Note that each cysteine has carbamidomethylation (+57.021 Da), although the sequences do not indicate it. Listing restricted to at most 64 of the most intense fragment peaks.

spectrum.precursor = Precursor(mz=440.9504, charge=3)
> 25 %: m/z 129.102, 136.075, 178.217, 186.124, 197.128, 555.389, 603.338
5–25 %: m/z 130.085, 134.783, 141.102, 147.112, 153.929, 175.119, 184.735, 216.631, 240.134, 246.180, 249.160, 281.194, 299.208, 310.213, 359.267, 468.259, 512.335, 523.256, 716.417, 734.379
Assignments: 129.102 (y1-H2O) | 130.085 (y1-NH3) | 141.102 (b3-H2O²⁺) | 147.112 (y1) | 186.124 (b2) | 246.180 (y2) | 281.194 (b3-H2O) | 299.208 (b3) | 310.213 (int. PVI) | 359.267 (y3) | 468.259 (int. PK(+114.04)Q) | 555.389 (y5)
Putative IDs:
1) GKLPK(+114.04)QPVIVK (99%)
Matched intensity: 41%
Backbone bonds with an ion: 6 of 10
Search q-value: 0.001
Measured neutral mass: 1319.829 Da
Order not fixed by the main ion series: G1-K2, P4-Q6, P7-V8

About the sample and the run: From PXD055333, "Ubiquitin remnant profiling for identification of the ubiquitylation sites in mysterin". organism=Homo sapiens. Sample details: strain: HEK293T; material: cells; extract: K-ε-GG ubiquitin remnant peptide enrichment. Cleavage enzyme: trypsin. The instrument in this experiment was Orbitrap Fusion Lumos; ions were fragmented by HCD.